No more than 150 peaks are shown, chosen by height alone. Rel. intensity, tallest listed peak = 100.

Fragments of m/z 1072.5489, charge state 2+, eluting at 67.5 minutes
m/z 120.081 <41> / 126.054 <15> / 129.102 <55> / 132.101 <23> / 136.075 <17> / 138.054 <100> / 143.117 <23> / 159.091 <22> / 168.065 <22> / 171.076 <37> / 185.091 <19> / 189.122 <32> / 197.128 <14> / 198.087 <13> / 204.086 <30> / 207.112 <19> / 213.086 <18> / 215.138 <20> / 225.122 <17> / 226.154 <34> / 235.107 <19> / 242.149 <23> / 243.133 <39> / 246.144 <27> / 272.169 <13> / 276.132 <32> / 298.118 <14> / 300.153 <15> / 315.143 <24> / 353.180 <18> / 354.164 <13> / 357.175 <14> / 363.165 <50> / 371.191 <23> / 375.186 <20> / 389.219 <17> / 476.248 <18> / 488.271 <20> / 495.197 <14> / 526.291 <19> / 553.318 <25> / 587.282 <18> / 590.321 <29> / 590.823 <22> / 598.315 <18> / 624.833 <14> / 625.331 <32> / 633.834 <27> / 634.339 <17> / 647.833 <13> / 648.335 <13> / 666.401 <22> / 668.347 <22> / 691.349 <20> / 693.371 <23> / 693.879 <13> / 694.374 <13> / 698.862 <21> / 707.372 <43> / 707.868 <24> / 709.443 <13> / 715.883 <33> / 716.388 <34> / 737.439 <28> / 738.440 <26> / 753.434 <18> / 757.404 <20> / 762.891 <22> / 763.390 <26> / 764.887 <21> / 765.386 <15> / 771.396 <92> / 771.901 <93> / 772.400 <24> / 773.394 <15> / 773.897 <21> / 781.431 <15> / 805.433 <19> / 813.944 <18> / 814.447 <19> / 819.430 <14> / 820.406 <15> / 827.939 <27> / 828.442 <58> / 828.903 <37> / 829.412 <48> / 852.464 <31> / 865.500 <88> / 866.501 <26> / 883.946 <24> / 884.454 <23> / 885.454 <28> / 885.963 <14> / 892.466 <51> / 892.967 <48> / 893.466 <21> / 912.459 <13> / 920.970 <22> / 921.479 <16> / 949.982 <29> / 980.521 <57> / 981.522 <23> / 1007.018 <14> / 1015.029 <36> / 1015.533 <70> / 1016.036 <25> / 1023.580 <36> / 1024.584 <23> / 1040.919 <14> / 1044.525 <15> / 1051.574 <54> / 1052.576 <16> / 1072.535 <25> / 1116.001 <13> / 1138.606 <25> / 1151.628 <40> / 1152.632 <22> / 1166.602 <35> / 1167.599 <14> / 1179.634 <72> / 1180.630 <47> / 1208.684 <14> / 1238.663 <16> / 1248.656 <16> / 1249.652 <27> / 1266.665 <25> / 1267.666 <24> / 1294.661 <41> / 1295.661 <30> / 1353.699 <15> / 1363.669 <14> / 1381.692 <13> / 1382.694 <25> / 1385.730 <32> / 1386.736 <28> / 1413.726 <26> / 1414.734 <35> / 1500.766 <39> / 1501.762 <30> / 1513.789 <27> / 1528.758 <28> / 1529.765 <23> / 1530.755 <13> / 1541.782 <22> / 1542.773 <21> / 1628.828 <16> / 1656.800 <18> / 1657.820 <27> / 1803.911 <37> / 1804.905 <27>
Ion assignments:
m/z 132.101: y1 +L
m/z 189.122: y2 +G
m/z 246.144: y3 +G
m/z 375.186: y4 +E
m/z 488.271: y5 +L
m/z 763.390: y7 +FQ
m/z 1363.669: y12
m/z 1803.911: y16
m/z 1015.029: y18 2+ +PK
m/z 213.086: b2 +DP
m/z 668.347: b6
m/z 781.431: b7 +I
m/z 852.464: b8 +A
m/z 980.521: b9 +Q
m/z 1166.602: b10 +W
m/z 1294.661: b11 +Q
m/z 647.833: b11 2+
m/z 1381.692: b12 +S
m/z 691.349: b12 2+
m/z 1528.758: b13 +F
m/z 764.887: b13 2+
m/z 1656.800: b14 +Q
m/z 828.903: b14 2+
m/z 885.454: b15 2+ +L
m/z 949.982: b16 2+ +E
m/z 357.175: y4-H2O
m/z 598.315: y6-H2O
m/z 820.406: b14-NH3 2+
m/z 185.091: a2
m/z 753.434: a7
m/z 1138.606: a10
m/z 1266.665: a11
m/z 1353.699: a12
m/z 1500.766: a13
m/z 1628.828: a14
m/z 300.153: int(LEG)
m/z 353.180: int(QLE-H2O)
m/z 363.165: int(QSF)
m/z 371.191: int(QLE)
m/z 389.219: int(FQL)
m/z 476.248: int(SFQL)
m/z 553.318: int(PKGNR)
m/z 666.401: int(PKGNRI)
m/z 120.081: immonium F
m/z 159.091: immonium W
m/z 648.335: b11 2+ isotope
m/z 765.386: b13 2+ isotope
m/z 885.963: b15 2+ isotope
m/z 981.522: b9 isotope
m/z 1015.533: y18 2+ isotope
m/z 1016.036: y18 2+ 2nd isotope
m/z 1167.599: b10 isotope
m/z 1267.666: a11 isotope
m/z 1295.661: b11 isotope
m/z 1501.762: a13 isotope
m/z 1529.765: b13 isotope
m/z 1804.905: y16 isotope
Best match: DPKGNRIAQWQSFQLEGGL (99%)
Modified residues: none
Formula: C95H146N28O29
Theoretical neutral mass: 2143.0811 Da
Precursor mass error: +1.0 ppm
Explained intensity: 35%
Bond coverage: 16 of 18
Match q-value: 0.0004
Taxon: Homo sapiens
Order taken from the database: G4-R6

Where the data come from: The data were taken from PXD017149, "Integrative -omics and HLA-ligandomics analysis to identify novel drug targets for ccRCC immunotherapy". Sample source (organism): Homo sapiens. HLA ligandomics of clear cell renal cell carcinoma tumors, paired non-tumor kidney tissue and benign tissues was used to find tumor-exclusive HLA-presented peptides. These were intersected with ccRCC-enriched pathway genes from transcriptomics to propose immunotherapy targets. Recorded for this sample: material: tumor tissue; clinical group: clear cell renal cell carcinoma; extract: HLA class II peptides (Tü39 and L243 immunoprecipitation). No protease was added before measurement. Mass spectrometer LTQ Orbitrap, fragmentation HCD.